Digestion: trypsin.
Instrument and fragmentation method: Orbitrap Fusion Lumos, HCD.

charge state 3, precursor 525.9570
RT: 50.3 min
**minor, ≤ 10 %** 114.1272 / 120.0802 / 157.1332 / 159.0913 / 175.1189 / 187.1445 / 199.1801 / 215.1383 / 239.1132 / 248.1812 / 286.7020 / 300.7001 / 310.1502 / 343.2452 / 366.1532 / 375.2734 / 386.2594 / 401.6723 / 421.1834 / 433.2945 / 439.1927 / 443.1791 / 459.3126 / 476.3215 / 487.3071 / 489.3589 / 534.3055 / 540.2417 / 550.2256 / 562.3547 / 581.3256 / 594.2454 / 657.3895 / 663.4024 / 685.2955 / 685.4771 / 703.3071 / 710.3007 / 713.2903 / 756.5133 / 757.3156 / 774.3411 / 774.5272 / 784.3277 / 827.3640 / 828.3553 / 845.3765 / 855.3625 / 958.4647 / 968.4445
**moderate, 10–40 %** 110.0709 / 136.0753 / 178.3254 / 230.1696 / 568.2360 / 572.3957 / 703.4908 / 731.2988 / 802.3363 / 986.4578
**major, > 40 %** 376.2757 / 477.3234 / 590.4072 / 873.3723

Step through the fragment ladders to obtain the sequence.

The precursor, m/z 525.9570 with charge state 3+, has neutral mass 1574.849 Da.

y series, C-terminal end first, starting from the mass of water plus a proton (19.018):
y1 376.2757: +357.2579 = K(+229.16)
y2 477.3234: +101.0477 = T
y3 590.4072: +113.0838 = L/I
y4 703.4908: +113.0836 = L/I
y5 774.5272: +71.0364 = A
The gap from the last y ion to the whole peptide (MH+) is 801.33, which corresponds to a gap, not read here

Start at 1.007 (a proton) and follow the b series from the N-terminus:
b2 239.1132: +238.1059 = a mass that would fit H + T
b3 310.1502: +71.0370 = A
b4 439.1927: +129.0425 = E
b5 568.2360: +129.0433 = E
b6 731.2988: +163.0628 = Y
b7 802.3363: +71.0375 = A
b8 873.3723: +71.0360 = A
b9 986.4578: +113.0855 = L/I
From the end of the b ladder to the whole peptide (MH+, less water): 571.39 = a gap, not read here

The steps fix {238.1059}AEEYAALLTK[TMT6plex], where a mass stands for residues that they leave open. L = Leu or Ile.

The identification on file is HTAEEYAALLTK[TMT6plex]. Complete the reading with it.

HT weighs 238.107, for the gap of 238.1059.
The whole peptide comes to 1574.851 Da, against 1574.849 measured.

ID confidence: 99%
Annotated peaks:
mz,ion
110.0709,immonium H
136.0753,immonium Y
187.1445,internal LT-CO
215.1383,internal LT
230.1696,whole tag
239.1132,b2
286.7020,y3-H2O(2+)
310.1502,b3
343.2452,y4-H2O(2+)
366.1532,b6(2+)
376.2757,y1
401.6723,b7(2+)
421.1834,b4-H2O
439.1927,b4
459.3126,y2-H2O
477.3234,y2
540.2417,a5
550.2256,b5-H2O
568.2360,b5
572.3957,y3-H2O
590.4072,y3
685.4771,y4-H2O
703.3071,a6
703.4908,y4
713.2903,b6-H2O
731.2988,b6
756.5133,y5-H2O
774.3411,a7
774.5272,y5
784.3277,b7-H2O
802.3363,b7
845.3765,a8
855.3625,b8-H2O
873.3723,b8
958.4647,a9
968.4445,b9-H2O
986.4578,b9